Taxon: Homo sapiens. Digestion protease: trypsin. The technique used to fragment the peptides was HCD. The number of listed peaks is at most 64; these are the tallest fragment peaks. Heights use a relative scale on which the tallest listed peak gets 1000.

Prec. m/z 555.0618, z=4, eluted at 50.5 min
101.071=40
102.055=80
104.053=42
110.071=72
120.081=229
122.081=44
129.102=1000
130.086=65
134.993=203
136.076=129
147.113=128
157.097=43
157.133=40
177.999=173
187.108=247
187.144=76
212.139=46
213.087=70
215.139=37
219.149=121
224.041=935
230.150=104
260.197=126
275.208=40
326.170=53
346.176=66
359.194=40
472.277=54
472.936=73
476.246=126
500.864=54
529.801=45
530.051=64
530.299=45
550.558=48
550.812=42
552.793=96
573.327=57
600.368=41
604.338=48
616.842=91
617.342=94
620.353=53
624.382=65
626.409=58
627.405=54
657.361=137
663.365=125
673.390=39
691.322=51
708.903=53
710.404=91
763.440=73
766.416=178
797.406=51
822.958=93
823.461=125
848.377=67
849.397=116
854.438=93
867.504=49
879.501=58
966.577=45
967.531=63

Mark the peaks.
[(102.06, "imm(E)"), (110.07, "imm(H)"), (129.10, "y1-H2O"), (130.09, "y1-NH3"), (136.08, "imm(Y)"), (147.11, "y1"), (212.14, "b2-H2O"), (230.15, "b2"), (359.19, "b3"), (472.28, "internal-KETL"), (472.94, "y13 3+"), (476.25, "y5"), (529.80, "y19 4+"), (530.05, "y19 4+ isotope"), (530.30, "y19 4+ 2nd isotope"), (550.56, "prec-H2O 4+"), (550.81, "prec-NH3 4+"), (552.79, "y10 2+"), (573.33, "b5"), (604.34, "y6"), (616.84, "y11 2+"), (617.34, "b11-NH3 2+"), (620.35, "y17 3+"), (657.36, "b18 3+"), (663.37, "y18 3+"), (673.39, "y12 2+"), (708.90, "y13 2+"), (766.42, "y14 2+"), (822.96, "y15 2+"), (823.46, "y15 2+ isotope"), (854.44, "y8"), (879.50, "y16 2+"), (967.53, "y9")]

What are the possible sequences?
TKETLLDAIKHISYKGGNTK - 99%